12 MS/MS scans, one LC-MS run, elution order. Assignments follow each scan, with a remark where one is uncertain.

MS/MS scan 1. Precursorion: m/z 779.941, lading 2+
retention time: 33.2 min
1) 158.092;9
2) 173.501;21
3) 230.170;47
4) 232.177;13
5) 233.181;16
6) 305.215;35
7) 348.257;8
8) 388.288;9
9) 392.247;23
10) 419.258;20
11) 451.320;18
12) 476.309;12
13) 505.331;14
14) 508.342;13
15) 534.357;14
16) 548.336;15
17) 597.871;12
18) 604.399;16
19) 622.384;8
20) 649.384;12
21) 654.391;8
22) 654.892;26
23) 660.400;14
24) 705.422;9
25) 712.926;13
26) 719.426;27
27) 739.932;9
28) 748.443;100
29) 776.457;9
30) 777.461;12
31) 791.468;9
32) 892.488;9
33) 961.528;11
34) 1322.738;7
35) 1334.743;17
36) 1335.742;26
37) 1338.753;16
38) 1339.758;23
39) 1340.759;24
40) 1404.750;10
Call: [TMTpro]-NLQFEDGK[TMTpro] [about even]; or [TMTpro]-NLQSVDM[Oxidation]K[TMTpro] [less likely]
Different peptides fit this precursor.
Assigned peaks under the best match:
305.215: tag ion
419.258: b1
451.320: y1
508.342: y2
660.400: b3

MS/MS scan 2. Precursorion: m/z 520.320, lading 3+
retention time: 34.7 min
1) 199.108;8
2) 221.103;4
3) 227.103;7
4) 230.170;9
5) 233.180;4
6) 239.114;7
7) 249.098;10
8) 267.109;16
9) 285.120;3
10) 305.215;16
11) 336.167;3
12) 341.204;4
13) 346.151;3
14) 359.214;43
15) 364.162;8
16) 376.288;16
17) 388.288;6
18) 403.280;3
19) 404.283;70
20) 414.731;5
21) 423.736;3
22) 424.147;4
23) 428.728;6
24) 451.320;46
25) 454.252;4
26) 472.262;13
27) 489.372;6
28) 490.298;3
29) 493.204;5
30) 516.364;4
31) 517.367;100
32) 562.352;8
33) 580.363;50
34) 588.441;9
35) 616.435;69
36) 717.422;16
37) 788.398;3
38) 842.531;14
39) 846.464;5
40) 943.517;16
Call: [TMTpro]-VLVPEHEK[TMTpro] [almost certain]
Assigned peaks:
199.108: internal-PE-CO
227.103: internal-PE
239.114: internal-EH-CO
249.098: internal-EH-H2O
267.109: internal-EH
305.215: tag ion
346.151: internal-PEH-H2O
359.214: y3 2+
364.162: internal-PEH
376.288: a1
404.283: b1
414.731: y4-H2O 2+
423.736: y4 2+
451.320: y1
472.262: y5 2+
489.372: a2
490.298: b6 2+
493.204: internal-PEHE
517.367: b2
562.352: y2-H2O
580.363: y2
588.441: a3
616.435: b3
717.422: y3
842.531: b5
846.464: y4
943.517: y5

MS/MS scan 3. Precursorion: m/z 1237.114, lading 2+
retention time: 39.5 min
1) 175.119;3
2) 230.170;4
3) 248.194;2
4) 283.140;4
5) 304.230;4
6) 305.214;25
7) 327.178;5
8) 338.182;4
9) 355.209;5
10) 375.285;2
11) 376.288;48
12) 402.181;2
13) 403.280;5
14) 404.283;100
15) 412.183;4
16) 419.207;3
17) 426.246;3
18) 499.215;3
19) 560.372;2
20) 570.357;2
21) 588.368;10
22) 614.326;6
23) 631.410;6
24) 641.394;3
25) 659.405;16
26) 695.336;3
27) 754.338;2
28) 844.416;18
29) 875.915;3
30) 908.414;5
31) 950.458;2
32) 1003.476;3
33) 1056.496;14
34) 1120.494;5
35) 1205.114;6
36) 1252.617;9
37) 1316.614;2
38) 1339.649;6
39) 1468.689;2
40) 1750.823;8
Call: [TMTpro]-VPSAPGQESPVPDTESTAPM[Oxidation]R [highly likely]
Assigned peaks:
175.119: y1
283.140: internal-PGQ
305.214: tag ion
355.209: y3-CH4SO
376.288: a1
402.181: y3-NH3
404.283: b1
412.183: internal-PGQE
419.207: y3
426.246: y4-CH4SO
499.215: internal-PGQES
560.372: a3
570.357: b3-H2O
588.368: b3
614.326: y6-CH4SO
631.410: a4
641.394: b4-H2O
659.405: b4
844.416: y8-CH4SO
908.414: y8
1056.496: y10-CH4SO
1120.494: y10
1205.114: parent-CH4SO 2+
1252.617: y12-CH4SO
1316.614: y12
1339.649: y13-CH4SO
1468.689: y14-CH4SO
1750.823: y17-CH4SO

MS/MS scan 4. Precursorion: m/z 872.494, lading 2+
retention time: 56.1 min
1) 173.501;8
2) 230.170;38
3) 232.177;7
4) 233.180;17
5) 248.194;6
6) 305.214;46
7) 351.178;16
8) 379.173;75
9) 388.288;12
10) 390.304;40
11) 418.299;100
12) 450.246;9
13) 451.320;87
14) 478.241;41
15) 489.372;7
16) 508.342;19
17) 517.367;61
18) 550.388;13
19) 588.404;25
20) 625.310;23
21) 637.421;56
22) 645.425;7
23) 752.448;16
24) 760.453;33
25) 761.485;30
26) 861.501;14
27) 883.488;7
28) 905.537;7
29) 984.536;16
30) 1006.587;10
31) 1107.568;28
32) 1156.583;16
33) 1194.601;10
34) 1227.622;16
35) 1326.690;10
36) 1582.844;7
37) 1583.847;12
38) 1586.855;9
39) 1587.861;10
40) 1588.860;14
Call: [Acetyl]-AQHVFLTGSPGVGK[TMTpro] [highly likely]
Assigned peaks:
305.214: tag ion
351.178: a3
379.173: b3
450.246: a4
451.320: y1
478.241: b4
508.342: y2
625.310: b5
761.485: y5
905.537: y7
1006.587: y8

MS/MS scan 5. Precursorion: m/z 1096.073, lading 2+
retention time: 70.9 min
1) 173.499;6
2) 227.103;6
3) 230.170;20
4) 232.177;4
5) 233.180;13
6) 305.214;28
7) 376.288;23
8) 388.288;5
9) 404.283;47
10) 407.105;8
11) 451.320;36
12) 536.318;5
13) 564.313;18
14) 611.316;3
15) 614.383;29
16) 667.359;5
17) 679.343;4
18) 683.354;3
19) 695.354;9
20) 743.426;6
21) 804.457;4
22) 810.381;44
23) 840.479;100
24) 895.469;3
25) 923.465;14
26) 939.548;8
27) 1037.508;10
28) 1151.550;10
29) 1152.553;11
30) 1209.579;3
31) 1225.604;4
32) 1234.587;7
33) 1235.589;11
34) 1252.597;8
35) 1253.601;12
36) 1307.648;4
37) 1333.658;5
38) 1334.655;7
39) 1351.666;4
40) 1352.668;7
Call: [TMTpro]-VC[Carbamidomethyl]MDLNNTVPEYK[TMTpro] [almost certain]
Assigned peaks:
227.103: internal-PE
305.214: tag ion
376.288: a1
404.283: b1
407.105: internal-C[Carbamidomethyl]MD
451.320: y1
536.318: a2
564.313: b2
614.383: y2
667.359: a3
695.354: b3
743.426: y3
810.381: b4
840.479: y4
895.469: a5
923.465: b5
939.548: y5
1037.508: b6
1151.550: b7
1152.553: b7 M+1
1234.587: b8-H2O
1235.589: b8-H2O M+1
1252.597: b8
1253.601: b8 M+1
1333.658: b9-H2O
1334.655: b9-H2O M+1
1351.666: b9

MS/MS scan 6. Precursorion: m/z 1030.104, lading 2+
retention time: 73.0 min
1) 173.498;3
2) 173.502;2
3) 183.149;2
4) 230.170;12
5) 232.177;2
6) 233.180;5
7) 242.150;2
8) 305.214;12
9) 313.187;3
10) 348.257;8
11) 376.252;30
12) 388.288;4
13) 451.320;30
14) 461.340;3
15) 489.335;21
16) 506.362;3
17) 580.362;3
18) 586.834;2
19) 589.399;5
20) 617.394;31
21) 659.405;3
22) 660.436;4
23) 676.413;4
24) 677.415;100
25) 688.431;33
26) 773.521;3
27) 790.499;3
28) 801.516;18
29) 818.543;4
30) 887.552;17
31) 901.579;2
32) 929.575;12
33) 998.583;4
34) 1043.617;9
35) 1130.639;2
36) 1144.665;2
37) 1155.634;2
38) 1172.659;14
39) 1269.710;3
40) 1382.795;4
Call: [TMTpro]-ALQALQNEPIPEK[TMTpro] [almost certain]
Assigned peaks:
242.150: internal-LQ
305.214: tag ion
313.187: internal-LQA
348.257: a1
376.252: b1
451.320: y1
461.340: a2
489.335: b2
580.362: y2
589.399: a3
617.394: b3
659.405: y3-H2O
660.436: a4
677.415: y3
688.431: b4
773.521: a5
790.499: y4
801.516: b5
887.552: y5
901.579: a6
929.575: b6
998.583: y6-H2O
1043.617: b7
1130.639: y7
1144.665: a8
1155.634: b8-NH3
1172.659: b8
1269.710: b9
1382.795: b10

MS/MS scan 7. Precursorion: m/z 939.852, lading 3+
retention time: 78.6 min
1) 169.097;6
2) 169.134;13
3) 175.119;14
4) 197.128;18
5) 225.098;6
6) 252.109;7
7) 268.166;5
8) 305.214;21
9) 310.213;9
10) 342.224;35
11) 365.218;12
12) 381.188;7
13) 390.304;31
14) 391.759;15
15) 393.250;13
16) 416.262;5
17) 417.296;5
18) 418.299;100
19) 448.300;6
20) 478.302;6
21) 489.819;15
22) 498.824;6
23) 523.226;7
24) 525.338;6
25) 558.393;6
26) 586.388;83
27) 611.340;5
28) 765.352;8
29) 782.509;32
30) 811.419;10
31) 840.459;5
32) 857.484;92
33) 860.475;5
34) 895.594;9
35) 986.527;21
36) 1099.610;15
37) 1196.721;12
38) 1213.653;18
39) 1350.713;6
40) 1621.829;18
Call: [TMTpro]-LPAPVLTAEPSSHNLEPGSTVQLR [almost certain]
Assigned peaks:
169.097: internal-PA
169.134: internal-PV-CO
175.119: y1
197.128: internal-PV
225.098: internal-SH
252.109: internal-HN
268.166: internal-APV
305.214: tag ion
310.213: internal-PVL
365.218: internal-PAPV
390.304: a1
416.262: y3
418.299: b1
478.302: internal-PAPVL
523.226: internal-PSSHN
558.393: a3
586.388: b3
611.340: internal-PVLTAE
782.509: b5
811.419: y15 2+
840.459: y8-NH3
857.484: y8
895.594: b6
986.527: y9
1099.610: y10
1196.721: b9
1213.653: y11
1350.713: y12
1621.829: y15

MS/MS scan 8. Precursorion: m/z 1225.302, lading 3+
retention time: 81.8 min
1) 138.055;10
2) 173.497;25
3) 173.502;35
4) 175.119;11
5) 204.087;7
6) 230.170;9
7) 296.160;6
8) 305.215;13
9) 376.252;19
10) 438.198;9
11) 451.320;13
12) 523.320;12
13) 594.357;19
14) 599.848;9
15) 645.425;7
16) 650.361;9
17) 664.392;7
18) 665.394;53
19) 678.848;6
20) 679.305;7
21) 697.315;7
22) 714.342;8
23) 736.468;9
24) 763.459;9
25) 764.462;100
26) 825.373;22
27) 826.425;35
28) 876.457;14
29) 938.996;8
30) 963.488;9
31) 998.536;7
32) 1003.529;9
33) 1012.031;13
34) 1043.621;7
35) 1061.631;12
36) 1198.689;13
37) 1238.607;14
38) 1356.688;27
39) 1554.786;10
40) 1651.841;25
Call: [TMTpro]-AFAAVPTVHPPENSATQPPTPGPAASPEQLSFR [highly likely]
Assigned peaks:
175.119: y1
296.160: internal-PPT
305.215: tag ion
376.252: b1
438.198: internal-PPEN
523.320: b2
594.357: b3
599.848: b9 2+
650.361: y5
665.394: b4
678.848: y13 2+
736.468: a5
764.462: b5
826.425: y16 2+
876.457: y7
938.996: b16-H2O 2+
963.488: y8
1012.031: b17 2+
1043.621: b8-H2O
1061.631: b8
1198.689: b9
1238.607: y24 2+
1356.688: y13
1554.786: y15
1651.841: y16

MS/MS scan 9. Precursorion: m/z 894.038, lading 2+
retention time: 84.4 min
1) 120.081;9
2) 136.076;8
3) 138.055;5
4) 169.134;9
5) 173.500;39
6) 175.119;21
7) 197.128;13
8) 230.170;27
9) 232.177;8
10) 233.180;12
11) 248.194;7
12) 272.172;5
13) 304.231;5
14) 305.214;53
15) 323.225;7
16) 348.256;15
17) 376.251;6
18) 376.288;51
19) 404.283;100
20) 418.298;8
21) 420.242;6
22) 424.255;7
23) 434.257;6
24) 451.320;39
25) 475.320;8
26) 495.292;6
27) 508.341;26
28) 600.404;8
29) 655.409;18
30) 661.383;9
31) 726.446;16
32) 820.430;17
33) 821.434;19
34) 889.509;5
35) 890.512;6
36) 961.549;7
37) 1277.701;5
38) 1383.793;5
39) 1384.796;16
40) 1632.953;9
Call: [TMTpro]-VPVVQAYAFGK[TMTpro] [almost certain]
Assigned peaks:
120.081: immonium F
136.076: immonium Y
169.134: internal-PV-CO
197.128: internal-PV
305.214: tag ion
376.288: a1
404.283: b1
424.255: internal-PVVQ
451.320: y1
495.292: internal-PVVQA
508.341: y2
600.404: b3
655.409: y3
726.446: y4
889.509: y5
1383.793: y10

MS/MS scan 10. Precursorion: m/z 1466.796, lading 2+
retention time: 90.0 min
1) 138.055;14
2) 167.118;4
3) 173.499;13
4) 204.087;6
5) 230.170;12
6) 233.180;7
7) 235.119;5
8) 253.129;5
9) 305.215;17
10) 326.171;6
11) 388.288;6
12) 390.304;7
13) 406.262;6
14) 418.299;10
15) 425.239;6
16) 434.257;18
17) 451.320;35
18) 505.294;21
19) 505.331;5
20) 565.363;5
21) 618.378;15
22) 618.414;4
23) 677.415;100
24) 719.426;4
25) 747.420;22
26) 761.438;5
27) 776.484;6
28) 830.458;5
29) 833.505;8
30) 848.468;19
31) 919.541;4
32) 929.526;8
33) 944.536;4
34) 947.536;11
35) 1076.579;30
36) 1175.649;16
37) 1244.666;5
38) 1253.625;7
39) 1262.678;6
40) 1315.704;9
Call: [TMTpro]-EALETVEVSAPVEVVDQGVPEK[TMTpro] [highly likely]
Assigned peaks:
305.215: tag ion
326.171: internal-PVE
406.262: a1
425.239: internal-PVEV
434.257: b1
451.320: y1
505.294: b2
618.378: b3
677.415: y3
719.426: a4
747.420: b4
776.484: y4
830.458: b5-H2O
833.505: y5
848.468: b5
919.541: a6
929.526: b6-H2O
944.536: y6-NH3
947.536: b6
1076.579: b7
1175.649: b8
1244.666: b9-H2O
1262.678: b9
1315.704: b10-H2O

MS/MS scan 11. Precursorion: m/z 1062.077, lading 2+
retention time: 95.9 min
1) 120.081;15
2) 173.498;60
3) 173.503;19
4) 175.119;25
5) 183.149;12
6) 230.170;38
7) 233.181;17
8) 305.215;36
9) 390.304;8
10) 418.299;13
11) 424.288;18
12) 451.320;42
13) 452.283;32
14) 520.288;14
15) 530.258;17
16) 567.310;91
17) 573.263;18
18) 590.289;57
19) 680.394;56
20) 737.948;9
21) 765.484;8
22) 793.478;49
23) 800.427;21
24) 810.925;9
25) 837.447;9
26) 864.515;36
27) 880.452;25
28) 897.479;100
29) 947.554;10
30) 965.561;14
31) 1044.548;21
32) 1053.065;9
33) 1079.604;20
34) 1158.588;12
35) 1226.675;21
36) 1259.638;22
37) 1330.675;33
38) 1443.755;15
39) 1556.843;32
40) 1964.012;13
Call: [TMTpro]-FDLLATNFPPLPGSSSR [almost certain]
Assigned peaks:
120.081: immonium F
175.119: y1
305.215: tag ion
424.288: a1
452.283: b1
567.310: b2
573.263: y6-NH3
590.289: y6
680.394: b3
765.484: a4
793.478: b4
800.427: y8
864.515: b5
880.452: y9-NH3
897.479: y9
947.554: b6-H2O
965.561: b6
1044.548: y10
1053.065: parent-H2O 2+
1079.604: b7
1158.588: y11
1226.675: b8
1259.638: y12
1330.675: y13
1443.755: y14
1556.843: y15

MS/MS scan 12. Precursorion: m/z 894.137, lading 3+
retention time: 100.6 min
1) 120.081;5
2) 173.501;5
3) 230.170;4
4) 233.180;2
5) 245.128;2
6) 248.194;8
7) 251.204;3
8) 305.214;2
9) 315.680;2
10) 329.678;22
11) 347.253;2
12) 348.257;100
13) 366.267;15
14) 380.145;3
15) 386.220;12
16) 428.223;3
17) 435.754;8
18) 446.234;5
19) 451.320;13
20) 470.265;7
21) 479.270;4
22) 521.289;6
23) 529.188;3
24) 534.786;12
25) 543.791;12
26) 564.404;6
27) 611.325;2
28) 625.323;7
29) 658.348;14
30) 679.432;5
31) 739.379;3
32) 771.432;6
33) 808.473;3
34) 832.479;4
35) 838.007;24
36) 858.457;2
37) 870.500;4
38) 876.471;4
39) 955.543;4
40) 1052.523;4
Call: [TMTpro]-SEHIVSEYIDTFFEDLK[TMTpro] [almost certain]
Assigned peaks:
120.081: immonium F
305.214: tag ion
329.678: b3 2+
380.145: internal-SEY
386.220: b4 2+
435.754: b5 2+
451.320: y1
470.265: b6-H2O 2+
479.270: b6 2+
521.289: b2
534.786: b7-H2O 2+
543.791: b7 2+
564.404: y2
625.323: b8 2+
658.348: b3
679.432: y3
739.379: b10 2+
771.432: b4
808.473: y4
870.500: b5
955.543: y5

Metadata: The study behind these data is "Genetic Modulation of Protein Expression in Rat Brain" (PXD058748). The sample was prepared from Rattus norvegicus. Digestion of the proteins employed trypsin. Fragmentation: HCD; instrument: Orbitrap Fusion.